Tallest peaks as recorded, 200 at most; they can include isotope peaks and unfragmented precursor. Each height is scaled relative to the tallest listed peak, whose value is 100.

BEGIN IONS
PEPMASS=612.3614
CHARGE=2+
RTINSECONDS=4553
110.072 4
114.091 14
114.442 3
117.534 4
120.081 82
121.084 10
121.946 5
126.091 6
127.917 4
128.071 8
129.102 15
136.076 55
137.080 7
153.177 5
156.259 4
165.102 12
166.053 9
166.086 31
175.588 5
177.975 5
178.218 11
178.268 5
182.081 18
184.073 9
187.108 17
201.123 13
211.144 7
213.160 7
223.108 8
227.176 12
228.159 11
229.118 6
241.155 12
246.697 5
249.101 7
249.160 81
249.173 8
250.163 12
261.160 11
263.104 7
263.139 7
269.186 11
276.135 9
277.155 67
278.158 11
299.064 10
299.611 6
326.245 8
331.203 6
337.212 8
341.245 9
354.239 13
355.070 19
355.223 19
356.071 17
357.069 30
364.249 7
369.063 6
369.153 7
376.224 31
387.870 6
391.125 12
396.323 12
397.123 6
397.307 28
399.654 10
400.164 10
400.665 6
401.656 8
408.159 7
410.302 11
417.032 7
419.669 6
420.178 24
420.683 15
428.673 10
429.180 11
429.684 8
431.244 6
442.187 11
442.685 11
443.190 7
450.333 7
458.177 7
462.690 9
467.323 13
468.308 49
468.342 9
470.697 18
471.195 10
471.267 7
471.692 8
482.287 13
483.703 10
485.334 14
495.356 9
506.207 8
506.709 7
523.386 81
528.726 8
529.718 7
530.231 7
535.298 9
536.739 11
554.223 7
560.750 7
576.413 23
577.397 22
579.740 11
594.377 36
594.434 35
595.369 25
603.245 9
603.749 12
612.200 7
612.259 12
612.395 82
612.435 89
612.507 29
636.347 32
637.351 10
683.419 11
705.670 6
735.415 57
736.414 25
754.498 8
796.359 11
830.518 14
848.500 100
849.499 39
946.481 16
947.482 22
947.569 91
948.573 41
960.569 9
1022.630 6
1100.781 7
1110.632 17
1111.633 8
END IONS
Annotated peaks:
166.086 y_1 +F
535.298 y_4 +RNV
636.347 y_5 +T
735.415 y_6 +V
848.500 y_7 +I
947.569 y_8 +V
1110.632 y_9 +Y
277.155 b_2 +IY
376.224 b_3 +V
249.160 a_2
471.267 int. VTRN
120.081 Imm-F
136.076 Imm-Y
121.084 Imm-F M+1
137.080 Imm-Y M+1
250.163 a_2 M+1
278.158 b_2 M+1
637.351 y_5 M+1
736.414 y_6 M+1
849.499 y_7 M+1
948.573 y_8 M+1
1111.633 y_9 M+1
ID: IYVIVTRNVF - 0.99
Matched intensity: 35%
Bond coverage: 7 of 9
Organism: Homo sapiens
Residues the ladder does not order: R7-V9

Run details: The sample was obtained from Homo sapiens. Sample conditions: extract: HLA-I bound peptides (immunoprecipitation). No protease was added before measurement. Instrument used: Orbitrap Fusion Lumos. Fragmentation used: HCD.